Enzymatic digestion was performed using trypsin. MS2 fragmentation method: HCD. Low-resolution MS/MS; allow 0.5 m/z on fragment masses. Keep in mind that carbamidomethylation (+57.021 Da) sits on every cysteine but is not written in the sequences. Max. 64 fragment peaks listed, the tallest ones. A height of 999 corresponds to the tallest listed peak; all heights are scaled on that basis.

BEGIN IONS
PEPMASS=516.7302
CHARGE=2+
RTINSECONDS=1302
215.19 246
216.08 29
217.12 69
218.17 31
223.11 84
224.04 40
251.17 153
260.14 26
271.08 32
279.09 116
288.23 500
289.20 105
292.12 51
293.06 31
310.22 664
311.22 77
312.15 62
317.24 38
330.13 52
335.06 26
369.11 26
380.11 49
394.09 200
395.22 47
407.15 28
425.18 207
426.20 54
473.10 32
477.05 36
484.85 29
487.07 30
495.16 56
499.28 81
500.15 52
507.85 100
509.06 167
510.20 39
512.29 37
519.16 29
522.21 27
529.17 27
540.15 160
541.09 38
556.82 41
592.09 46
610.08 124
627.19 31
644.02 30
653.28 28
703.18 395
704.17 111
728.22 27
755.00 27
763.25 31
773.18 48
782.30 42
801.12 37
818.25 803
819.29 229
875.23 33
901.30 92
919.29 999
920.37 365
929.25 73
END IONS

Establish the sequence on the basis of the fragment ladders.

Charge 2+ and m/z 516.7302 put the neutral mass of the precursor at 1031.446 Da.

y-ion ladder, read starting at the C-terminus, from H2O plus a proton (19.018):
y2 310.22: +291.20 = maybe C(+57.02) + M, or K/Q + Y; order not shown
y3 425.18: +114.96 = D
y4 540.15: +114.97 = D
y5 703.18: +163.03 = Y
y6 818.25: +115.07 = D
y7 919.29: +101.04 = T
Intact peptide (MH+) less the final y ion: 113.16 = L/I

b ladder from the N-terminus, baseline proton = 1.007:
b2 215.19: +214.18 = maybe D + V, or L/I + T; order not shown
b3 330.13: +114.94 = D

Sequence with mass gaps: LTDYDD[gap 291.20]. L stands for leucine or isoleucine, which have the same mass.

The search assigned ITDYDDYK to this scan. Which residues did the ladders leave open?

YK weighs 291.158, for the gap of 291.20.
Calculated mass 1031.445 Da; observed 1031.446 Da.

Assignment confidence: high, 99%
Fragment matches:
- b2, 215.19
- y2-H2O, 292.12
- y2, 310.22
- b3, 330.13
- y3-H2O, 407.15
- y3, 425.18
- y3 M+1, 426.20
- parent-H2O++, 507.85
- y4-H2O, 522.21
- y4, 540.15
- y4 M+1, 541.09
- y5, 703.18
- y5 M+1, 704.17
- y6, 818.25
- y6 M+1, 819.29
- y7-H2O, 901.30
- y7, 919.29
- y7 M+1, 920.37